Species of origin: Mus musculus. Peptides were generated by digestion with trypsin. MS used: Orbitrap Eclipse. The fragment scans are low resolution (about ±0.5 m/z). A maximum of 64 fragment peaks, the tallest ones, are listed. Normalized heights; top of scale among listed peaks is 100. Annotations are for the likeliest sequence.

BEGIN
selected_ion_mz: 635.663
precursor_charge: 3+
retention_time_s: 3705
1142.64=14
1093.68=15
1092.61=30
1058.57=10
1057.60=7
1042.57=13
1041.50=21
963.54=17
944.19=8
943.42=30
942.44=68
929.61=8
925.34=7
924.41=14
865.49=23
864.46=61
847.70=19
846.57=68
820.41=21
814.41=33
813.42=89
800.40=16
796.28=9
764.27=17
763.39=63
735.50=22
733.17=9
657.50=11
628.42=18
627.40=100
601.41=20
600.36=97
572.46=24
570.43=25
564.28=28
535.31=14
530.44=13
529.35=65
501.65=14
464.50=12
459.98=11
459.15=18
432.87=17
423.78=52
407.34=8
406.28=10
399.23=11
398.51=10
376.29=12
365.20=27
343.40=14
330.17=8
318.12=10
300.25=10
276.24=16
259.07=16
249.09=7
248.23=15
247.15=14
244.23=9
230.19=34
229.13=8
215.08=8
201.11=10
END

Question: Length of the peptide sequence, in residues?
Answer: It contains 14 residues.

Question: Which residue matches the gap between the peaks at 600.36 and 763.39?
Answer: Difference 163.03, in line with tyrosine (Y) (residue mass 163.06).

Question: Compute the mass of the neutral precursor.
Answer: Computed: 1903.967 Da. Method: (m/z − 1.00728) × 3.

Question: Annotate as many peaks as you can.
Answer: 276.24 is y2; 570.43 is y4; 627.40 is y5; 813.42 is y6; 942.44 is y7; 1041.50 is y8; 1142.64 is y9; 343.40 is b1; 529.35 is b3; 600.36 is b4; 763.39 is b5; 864.46 is b6; 963.54 is b7; 1092.61 is b8; 924.41 is y7-H2O; 530.44 is b3 isotope; 601.41 is b4 isotope; 628.42 is y5 isotope; 764.27 is b5 isotope; 814.41 is y6 isotope; 865.49 is b6 isotope; 925.34 is y7-H2O isotope; 943.42 is y7 isotope; 1042.57 is y8 isotope; 1093.68 is b8 isotope

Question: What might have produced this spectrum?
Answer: [TMT6plex]-LGEAYTVEWGFFTR (0.99)

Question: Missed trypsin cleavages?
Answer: Count: 0.

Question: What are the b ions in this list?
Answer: b1, b3, b4, b5, b6, b7 and b8.

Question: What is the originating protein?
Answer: Sucrase-isomaltase, intestinal (Mgam, A0A571BF69), residues 1815 to 1828.

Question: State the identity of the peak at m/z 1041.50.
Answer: m/z 1041.50 corresponds to y8, i.e. the last 8 residues (VEWGFFTR), charge 1+.